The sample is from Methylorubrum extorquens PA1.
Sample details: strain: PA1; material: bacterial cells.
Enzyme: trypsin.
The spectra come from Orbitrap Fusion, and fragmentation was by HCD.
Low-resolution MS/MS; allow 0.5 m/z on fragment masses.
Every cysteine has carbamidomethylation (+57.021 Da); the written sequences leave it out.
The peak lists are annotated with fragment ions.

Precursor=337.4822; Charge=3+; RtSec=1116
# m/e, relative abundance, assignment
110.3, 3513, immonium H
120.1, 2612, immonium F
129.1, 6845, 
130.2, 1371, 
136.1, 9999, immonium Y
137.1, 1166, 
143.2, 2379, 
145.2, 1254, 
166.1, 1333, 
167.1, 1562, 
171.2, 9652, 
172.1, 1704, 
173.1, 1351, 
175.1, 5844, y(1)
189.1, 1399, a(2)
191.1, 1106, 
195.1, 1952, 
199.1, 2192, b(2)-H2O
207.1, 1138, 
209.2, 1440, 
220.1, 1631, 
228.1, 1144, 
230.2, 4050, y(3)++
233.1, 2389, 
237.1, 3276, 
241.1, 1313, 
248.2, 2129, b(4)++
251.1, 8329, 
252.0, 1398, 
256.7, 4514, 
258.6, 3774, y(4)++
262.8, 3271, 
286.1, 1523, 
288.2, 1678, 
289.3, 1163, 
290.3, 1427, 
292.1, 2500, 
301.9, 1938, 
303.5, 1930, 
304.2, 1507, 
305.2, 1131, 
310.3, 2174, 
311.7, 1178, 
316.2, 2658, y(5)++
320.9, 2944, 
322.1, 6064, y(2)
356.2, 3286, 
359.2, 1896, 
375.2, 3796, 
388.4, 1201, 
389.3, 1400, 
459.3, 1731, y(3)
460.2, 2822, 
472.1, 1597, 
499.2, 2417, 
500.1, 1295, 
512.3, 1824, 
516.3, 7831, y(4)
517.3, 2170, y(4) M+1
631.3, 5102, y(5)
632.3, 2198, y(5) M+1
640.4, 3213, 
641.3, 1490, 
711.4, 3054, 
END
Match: TDYDGHFR [confident]
Mods: none | Chemical formula: C44H59N13O15 | Theoretical neutral mass: 1009.4254 Da | Precursor mass error: -0.6 ppm | Neutral mass: 1009.425 Da